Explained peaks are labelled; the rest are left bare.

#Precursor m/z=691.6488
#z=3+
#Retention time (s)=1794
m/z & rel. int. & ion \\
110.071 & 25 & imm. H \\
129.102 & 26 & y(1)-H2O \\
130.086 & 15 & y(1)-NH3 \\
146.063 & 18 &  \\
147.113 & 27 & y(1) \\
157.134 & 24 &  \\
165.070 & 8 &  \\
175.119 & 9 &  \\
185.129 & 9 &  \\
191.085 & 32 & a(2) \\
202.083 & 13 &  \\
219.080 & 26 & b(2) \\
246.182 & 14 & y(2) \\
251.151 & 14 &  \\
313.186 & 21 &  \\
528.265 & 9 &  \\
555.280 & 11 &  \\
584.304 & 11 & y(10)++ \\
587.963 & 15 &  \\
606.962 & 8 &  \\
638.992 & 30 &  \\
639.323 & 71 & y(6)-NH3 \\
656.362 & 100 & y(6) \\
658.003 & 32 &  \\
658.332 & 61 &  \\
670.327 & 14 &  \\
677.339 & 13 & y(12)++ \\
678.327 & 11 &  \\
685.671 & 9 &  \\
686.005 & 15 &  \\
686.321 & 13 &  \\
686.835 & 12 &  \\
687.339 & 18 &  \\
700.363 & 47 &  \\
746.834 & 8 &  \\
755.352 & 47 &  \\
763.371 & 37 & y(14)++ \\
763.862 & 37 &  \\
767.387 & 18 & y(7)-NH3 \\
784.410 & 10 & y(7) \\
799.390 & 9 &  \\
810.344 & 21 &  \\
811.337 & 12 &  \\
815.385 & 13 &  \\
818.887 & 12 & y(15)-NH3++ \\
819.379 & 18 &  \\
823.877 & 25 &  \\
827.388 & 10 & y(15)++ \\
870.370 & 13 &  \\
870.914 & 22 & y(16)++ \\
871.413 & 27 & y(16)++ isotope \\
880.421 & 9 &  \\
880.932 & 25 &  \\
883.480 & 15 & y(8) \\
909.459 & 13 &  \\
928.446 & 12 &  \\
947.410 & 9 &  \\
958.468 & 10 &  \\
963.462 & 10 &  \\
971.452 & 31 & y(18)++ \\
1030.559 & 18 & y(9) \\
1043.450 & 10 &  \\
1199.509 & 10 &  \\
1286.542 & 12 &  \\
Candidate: MSNSQGDGEHFVQPPSEVK
Probability correct: 99%
Elemental formula: C87H133N25O32S
Theoretical neutral mass: 2071.9269 Da
Precursor error: -1.1 ppm
Share of listed intensity explained: 43%
Cleavages seen: 13 of 18
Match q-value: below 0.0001
From protein: Cilia- and flagella-associated protein 36 (Cfap36, Q8C6E0)
Taxon: Mus musculus
Precursor neutral mass: 2071.925 Da

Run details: Species listed for the study: Homo sapiens and Mus musculus. Experimental condition: strain: C57BL/6; material: cerebellum; genotype: Sacs knockout; extract: whole tissue lysate (8 M urea); method: Orbitrap Exploris 480. Proteolysis was carried out with trypsin. Spectra were acquired by HCD fragmentation.